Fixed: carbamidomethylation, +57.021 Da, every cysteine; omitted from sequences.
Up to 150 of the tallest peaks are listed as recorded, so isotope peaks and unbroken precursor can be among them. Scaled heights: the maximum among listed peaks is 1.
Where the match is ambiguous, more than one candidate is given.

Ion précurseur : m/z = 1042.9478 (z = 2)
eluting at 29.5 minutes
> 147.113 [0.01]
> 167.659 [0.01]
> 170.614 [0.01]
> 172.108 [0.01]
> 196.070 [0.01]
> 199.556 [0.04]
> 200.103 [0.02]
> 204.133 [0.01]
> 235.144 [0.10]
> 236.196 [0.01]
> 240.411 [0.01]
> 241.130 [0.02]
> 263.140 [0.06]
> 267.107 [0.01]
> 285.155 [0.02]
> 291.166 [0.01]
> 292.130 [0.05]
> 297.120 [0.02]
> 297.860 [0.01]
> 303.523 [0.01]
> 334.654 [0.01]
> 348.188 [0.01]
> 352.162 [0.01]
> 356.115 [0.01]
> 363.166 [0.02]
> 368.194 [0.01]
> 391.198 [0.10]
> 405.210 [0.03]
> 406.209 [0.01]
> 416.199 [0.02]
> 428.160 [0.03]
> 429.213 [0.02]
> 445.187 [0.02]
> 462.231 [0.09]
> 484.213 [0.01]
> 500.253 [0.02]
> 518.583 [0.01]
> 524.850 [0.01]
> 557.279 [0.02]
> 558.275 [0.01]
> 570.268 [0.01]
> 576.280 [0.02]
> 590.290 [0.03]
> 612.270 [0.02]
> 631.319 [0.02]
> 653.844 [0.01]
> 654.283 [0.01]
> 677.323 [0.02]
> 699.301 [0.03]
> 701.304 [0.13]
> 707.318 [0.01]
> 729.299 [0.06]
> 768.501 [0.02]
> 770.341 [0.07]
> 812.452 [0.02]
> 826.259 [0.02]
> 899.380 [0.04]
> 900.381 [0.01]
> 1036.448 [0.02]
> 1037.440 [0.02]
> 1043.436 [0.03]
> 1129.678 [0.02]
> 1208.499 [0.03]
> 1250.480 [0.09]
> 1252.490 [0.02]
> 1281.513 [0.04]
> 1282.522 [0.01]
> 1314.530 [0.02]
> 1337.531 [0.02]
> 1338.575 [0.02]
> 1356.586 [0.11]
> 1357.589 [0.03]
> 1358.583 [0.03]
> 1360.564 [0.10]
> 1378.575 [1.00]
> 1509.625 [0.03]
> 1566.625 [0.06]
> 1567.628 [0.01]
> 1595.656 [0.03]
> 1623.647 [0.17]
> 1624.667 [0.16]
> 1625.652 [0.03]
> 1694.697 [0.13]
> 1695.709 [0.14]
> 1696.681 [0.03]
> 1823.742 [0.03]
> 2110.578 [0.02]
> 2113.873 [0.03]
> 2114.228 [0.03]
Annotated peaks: 1378.575 y16 | 1623.647 b17 | 1695.709 y20 M+1 | 1694.697 y20 | 235.144 a2 | 391.198 b3 | 1360.564 y16-H2O | 462.231 b4 | 1566.625 y18 | 263.140 b2 | 292.130 internal YQ | 1281.513 y15 | 899.380 y11 | 1509.625 y17 | 405.210 y5 | 590.290 y8 | 576.280 b6 | 1036.448 y12 | 677.323 y9 | 1337.531 b13 | 200.103 internal QA | 363.166 internal YQA | 707.318 b7 | 291.166 y3 | 147.113 y1 | 348.188 y4 | 204.133 y2 | 1567.628 y18 M+1 | 172.108 internal QA-CO | 558.275 b6-H2O | 900.381 y11 M+1 | 1282.522 y15 M+1
Leading candidate: VYQAGGMPGGMHEASGAGGGSGK + a sodium ion in place of a proton (+21.982 Da) (site open) (very likely)
Observed mass: 2083.881 Da

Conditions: The sample derives from Schistosoma mansoni. The sample: material: esophageal fragment; time: adult, 45 days after mouse infection. Digestion of the proteins employed trypsin.